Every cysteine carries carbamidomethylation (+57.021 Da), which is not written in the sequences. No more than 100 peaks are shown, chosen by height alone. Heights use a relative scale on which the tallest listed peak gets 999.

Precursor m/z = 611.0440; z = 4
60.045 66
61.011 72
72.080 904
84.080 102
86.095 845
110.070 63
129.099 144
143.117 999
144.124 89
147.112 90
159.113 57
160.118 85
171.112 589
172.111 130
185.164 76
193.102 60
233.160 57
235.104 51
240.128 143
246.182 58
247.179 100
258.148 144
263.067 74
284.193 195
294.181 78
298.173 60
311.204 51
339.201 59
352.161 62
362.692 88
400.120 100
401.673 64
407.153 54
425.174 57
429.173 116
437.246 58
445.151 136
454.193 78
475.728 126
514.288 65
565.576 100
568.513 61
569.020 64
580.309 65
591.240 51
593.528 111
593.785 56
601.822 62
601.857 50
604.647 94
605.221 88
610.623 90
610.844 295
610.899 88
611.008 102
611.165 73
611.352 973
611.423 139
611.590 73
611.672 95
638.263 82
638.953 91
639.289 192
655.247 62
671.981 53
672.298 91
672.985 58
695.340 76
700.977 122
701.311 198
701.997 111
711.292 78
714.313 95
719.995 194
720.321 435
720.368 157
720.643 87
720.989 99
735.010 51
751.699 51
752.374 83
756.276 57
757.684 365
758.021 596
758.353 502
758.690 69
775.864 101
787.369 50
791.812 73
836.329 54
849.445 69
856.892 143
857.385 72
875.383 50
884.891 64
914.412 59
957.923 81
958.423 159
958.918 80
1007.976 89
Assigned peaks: immonium S = 60.05; immonium V = 72.08; immonium K-NH3 = 84.08; immonium L/I = 86.10; immonium H = 110.07; a2 = 143.12; y1 = 147.11; b2 = 171.11; y2 = 246.18; b3 = 284.19; y20++++ = 568.51; y16+++ = 638.95; y16+++ 13C = 639.29; y17+++ = 671.98; y12++ = 695.34; y18+++ = 700.98; y18+++ 13C = 701.31; y19+++ = 720.00; y20+++ = 757.68; y20+++ 13C = 758.02; y20+++ 13C2 = 758.35; y20+++ 13C3 = 758.69; y14++ = 856.89; y15++ = 914.41; y16++ = 957.92; y16++ 13C = 958.42; y16++ 13C2 = 958.92
Peptide call: AVLGSVSDYCAHHAHCSVMIVK
Reliability: very strong
Mods: only the fixed ones
Theoretical neutral mass: 2440.1450 Da
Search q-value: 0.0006
Protein: Universal stress protein A-like protein (L484_001248, W9SMU1)
Observed mass: 2440.147 Da
Order not shown by the fragments: A1-V2, Y9-C10, A11-I20

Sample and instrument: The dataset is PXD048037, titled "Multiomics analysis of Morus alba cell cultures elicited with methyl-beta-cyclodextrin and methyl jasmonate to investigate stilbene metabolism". Sample: Morus alba. Sample conditions: material: suspension culture cells; extract: total protein, phenol extraction, tryptic digest. The protease here was trypsin. Run on 6550 iFunnel Q-TOF LC/MS, fragmented with CID.